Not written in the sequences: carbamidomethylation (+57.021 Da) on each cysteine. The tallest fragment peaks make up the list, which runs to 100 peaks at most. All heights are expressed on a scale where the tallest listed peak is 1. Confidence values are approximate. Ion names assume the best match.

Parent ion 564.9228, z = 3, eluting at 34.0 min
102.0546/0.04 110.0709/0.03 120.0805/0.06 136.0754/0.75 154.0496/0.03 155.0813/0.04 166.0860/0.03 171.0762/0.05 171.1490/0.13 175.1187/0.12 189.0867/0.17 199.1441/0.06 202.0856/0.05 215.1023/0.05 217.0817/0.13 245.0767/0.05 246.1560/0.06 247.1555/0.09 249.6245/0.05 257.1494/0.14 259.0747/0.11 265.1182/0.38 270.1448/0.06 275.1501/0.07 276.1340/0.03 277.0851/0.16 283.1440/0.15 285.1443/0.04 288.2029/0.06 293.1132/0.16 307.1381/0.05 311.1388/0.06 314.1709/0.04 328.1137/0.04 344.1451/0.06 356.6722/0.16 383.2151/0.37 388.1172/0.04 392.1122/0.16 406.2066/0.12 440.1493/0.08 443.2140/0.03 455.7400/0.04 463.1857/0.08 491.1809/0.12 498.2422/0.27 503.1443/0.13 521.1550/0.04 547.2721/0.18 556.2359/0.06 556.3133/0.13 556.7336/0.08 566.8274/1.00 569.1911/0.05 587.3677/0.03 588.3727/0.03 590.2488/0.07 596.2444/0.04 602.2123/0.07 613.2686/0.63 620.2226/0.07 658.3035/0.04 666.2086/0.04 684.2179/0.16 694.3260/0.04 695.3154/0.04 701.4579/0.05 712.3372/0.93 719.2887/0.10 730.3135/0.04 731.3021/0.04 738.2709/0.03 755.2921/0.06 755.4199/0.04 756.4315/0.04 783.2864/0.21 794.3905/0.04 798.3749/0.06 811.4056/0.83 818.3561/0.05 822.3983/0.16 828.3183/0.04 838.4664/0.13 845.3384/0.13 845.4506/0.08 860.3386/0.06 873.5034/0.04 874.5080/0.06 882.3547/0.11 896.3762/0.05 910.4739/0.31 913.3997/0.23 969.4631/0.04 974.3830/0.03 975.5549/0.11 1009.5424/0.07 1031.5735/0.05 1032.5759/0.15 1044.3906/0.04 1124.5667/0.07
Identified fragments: 102.0546 = imm. E | 110.0709 = imm. H | 136.0754 = imm. Y | 171.1490 = int VV-28 | 175.1187 = y1 | 199.1441 = int VV | 215.1023 = int DV | 217.0817 = int ED-28 | 245.0767 = int ED | 246.1560 = y2 | 249.6245 = y4^2 | 259.0747 = int EM[+15.9949]-18 | 265.1182 = a2 | 277.0851 = int EM[+15.9949] | 293.1132 = b2 | 307.1381 = y5^2 | 314.1709 = int DVV | 344.1451 = int EDV | 356.6722 = y6^2 | 383.2151 = y3 | 392.1122 = int M[+15.9949]ED | 406.2066 = y7^2 | 440.1493 = b3 | 443.2140 = int EDVV | 455.7400 = y8^2 | 491.1809 = int M[+15.9949]EDV | 498.2422 = y4 | 521.1550 = int EM[+15.9949]ED | 569.1911 = b4 | 596.2444 = y5-17 | 613.2686 = y5 | 620.2226 = b5-64 | 666.2086 = b5-18 | 684.2179 = b5 | 694.3260 = y6-18 | 695.3154 = y6-17 | 712.3372 = y6 | 719.2887 = b6-64 | 755.2921 = a6 | 783.2864 = b6 | 811.4056 = y7 | 818.3561 = b7-64 | 882.3547 = b7 | 910.4739 = y8 | 1009.5424 = y9 | 1124.5667 = y10
Match: YEM[+15.9949]EDVVVVDDHAR
Confidence: 99%
Modified residues: oxidation on M3 | Formula: C71H109N19O27S | Share of listed intensity explained: 61% | Cleavages seen: 12 of 13 | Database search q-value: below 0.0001 | From protein: succinate dehydrogenase (sdhA, A0A0S3UKA6) | Position in protein: 191-204 | Taxon: Prevotella intermedia | Stretches of unproven order: Y1-E2

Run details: Taxon: Prevotella intermedia ATCC 25611 = DSM 20706. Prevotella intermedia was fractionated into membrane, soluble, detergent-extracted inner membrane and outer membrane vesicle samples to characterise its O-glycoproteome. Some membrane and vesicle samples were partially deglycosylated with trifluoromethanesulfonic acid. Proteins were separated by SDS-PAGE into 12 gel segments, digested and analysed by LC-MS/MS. Sample conditions: strain: ATCC 25611. The proteins underwent trypsin digestion. MS used: Orbitrap Fusion Lumos.